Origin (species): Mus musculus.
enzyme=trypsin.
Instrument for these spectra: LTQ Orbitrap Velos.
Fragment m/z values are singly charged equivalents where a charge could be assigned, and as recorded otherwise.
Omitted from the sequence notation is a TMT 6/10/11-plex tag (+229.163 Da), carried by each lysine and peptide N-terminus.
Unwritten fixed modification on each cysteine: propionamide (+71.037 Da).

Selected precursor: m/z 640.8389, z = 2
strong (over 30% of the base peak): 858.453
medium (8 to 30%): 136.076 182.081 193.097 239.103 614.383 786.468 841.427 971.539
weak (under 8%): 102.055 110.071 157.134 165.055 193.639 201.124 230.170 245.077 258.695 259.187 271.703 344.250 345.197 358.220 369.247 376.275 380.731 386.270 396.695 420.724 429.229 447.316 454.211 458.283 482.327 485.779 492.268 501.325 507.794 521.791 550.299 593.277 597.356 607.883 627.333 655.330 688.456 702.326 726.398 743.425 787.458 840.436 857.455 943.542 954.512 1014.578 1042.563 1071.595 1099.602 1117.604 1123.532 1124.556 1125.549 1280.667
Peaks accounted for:
- y(1), 182.081
- y(2), 239.103
- b(1), 386.270
- b(3), 614.383
- b(4), 743.425
- b(5), 858.453
- b(6), 971.539
- b(7)++, 521.791
- b(8), 1099.602
- b(8)++, 550.299
- b(2)-NH3, 482.327
- b(3)-NH3, 597.356
- b(4)-NH3, 726.398
- b(5)-H2O, 840.436
- b(5)-NH3, 841.427
- b(5)-H2O++, 420.724
- b(6)-NH3, 954.512
- a(6), 943.542
- a(8), 1071.595
- precursor, 1280.667
- int(DE), 245.077
- imm. E, 102.055
- imm. Y, 136.076
- tag ion, 230.170
Peptide: RLDEDLAGY
Confidence: confident, 99%
Modifications: only the fixed ones; Molecular formula: C53[13C]4H90N13[15N]O19; Precursor error: +1.7 ppm; Share of listed intensity explained: 68%; Cleavages seen: 7 of 8; Organism: Mus musculus; Cleavage: one end was not made by the enzyme